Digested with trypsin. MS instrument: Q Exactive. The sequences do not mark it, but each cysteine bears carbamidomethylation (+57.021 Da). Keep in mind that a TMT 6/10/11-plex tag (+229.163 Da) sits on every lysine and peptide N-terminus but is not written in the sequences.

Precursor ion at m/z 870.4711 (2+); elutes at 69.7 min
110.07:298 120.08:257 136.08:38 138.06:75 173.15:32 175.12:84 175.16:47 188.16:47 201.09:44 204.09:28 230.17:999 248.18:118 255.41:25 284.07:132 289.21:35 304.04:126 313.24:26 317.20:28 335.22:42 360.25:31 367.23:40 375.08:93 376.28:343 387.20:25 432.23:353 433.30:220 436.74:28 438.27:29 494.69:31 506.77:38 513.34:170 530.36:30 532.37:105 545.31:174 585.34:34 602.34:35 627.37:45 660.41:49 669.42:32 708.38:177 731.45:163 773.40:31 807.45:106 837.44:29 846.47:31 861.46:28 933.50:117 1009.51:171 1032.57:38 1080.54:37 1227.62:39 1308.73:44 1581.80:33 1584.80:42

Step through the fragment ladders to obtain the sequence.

From precursor m/z 870.4711 and charge 2+, the neutral mass comes to 1738.928 Da.

From the C-terminus, the y series, with water plus one proton (19.018) as its origin:
y1 376.28: +357.26 = K(+229.16)
y2 513.34: +137.06 = H
y3 660.41: +147.07 = F
y4 731.45: +71.04 = A
y5 846.47: +115.02 = D
y6 933.50: +87.03 = S
y7 1032.57: +99.07 = V
y9 1308.73: +276.16 = a gap (could be L/I + Y, in either order)
MH+ - last y ion: 431.20 = a gap (could be D + S, after taking off the terminal +229.16, in either order)

b ladder, read from the N-terminal end, beginning with a proton (1.007):
b1 317.20: +316.19 = S with the terminal +229.16
b2 432.23: +115.03 = D
b3 545.31: +113.08 = L/I
b4 708.38: +163.07 = Y
b5 807.45: +99.07 = V
b7 1009.51: +202.06 = a gap (could be A + M, or D + S, in either order)
b8 1080.54: +71.03 = A
b9 1227.62: +147.08 = F
MH+ - H2O - last b ion: 494.30 = a gap (could be H + K(+229.16), in either order)

SDLYVSDAFHK matches; calculated mass 1738.930 Da. The masses do not tell L from I, so that choice is not read from the ladders.

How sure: very high, 99%
Marked peaks:
intact tag	230.17
b2	432.23
y1	376.28
imm. H	110.07
imm. F	120.08
b4	708.38
b3	545.31
b7	1009.51
y2	513.34
y4	731.45
y6	933.50
b5	807.45
y3	660.41
y9	1308.73
b9	1227.62
imm. Y	136.08
y7	1032.57
b8	1080.54
a1	289.21
y5	846.47
parent-H2O^2	861.46
b1	317.20